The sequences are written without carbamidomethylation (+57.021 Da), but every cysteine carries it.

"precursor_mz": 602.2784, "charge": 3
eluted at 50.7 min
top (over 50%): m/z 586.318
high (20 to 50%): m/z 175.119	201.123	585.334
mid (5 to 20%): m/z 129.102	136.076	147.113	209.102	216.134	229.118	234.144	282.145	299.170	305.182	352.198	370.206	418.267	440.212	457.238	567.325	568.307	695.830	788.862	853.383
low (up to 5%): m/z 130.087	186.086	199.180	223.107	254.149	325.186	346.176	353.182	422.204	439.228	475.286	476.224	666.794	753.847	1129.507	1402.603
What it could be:
1. VEADMIQQREEWDR, probability 90%
Error: -4.2 ppm | Bonds covered: 5 of 13 | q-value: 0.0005 | From protein: Small ribosomal subunit protein uS5m (MRPS5, P82675) | Order not fixed by the main ion series: A3-D4, M5-E11, W12-D13
Fragment matches: 175.119 = y1; 201.123 = a2; 229.118 = b2; 282.145 = b3-H2O; 370.206 = internal IQQ; 476.224 = y3; 695.830 = y10++; 788.862 = y12++; 853.383 = y13++; 1129.507 = y8-NH3

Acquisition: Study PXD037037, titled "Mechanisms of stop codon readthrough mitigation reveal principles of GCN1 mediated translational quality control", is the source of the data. The study's record names Caenorhabditis elegans and Homo sapiens. Proteins were subjected to digestion with trypsin. Spectra were recorded on Q Exactive HF using HCD fragmentation.